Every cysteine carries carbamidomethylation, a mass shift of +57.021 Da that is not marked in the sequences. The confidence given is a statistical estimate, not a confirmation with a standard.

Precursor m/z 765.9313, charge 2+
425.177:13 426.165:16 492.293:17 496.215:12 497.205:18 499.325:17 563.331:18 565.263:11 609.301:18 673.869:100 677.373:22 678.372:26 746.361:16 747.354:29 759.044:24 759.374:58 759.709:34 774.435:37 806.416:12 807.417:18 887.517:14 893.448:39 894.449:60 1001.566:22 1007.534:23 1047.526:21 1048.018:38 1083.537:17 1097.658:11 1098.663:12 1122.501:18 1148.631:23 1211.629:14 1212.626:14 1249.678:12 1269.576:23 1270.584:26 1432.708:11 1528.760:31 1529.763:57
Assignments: {"y12 2+": 673.869, "y7": 774.435, "y10": 1148.631, "y9": 1001.566, "b10-H2O": 1083.537, "y8": 887.517, "y11": 1249.678}
Sequence: LAPTFNISEQVALK
Match probability: 0.90
Modifications: none
Elemental formula: C70H115N17O21
Monoisotopic mass: 1529.8453 Da
Precursor mass error: +1.8 ppm
Matched intensity: 22%
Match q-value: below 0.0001
Source protein: TIGR04551 family protein (MXAN_5931, Q1CZV5)
Likely interfering peptide: QAGADAIHPGYGFLSENAAFVR, charge 3, m/z 764.38; its peaks: y4 492.293, y5 563.331, y6 677.373, y7 806.416, y8 893.448

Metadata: Sample organism: Myxococcus xanthus DK 1622. The sample: strain: DK1622 background; material: cells. The protein sample was treated with trypsin for digestion. Acquisition details: instrument Orbitrap Exploris 480, fragmentation HCD.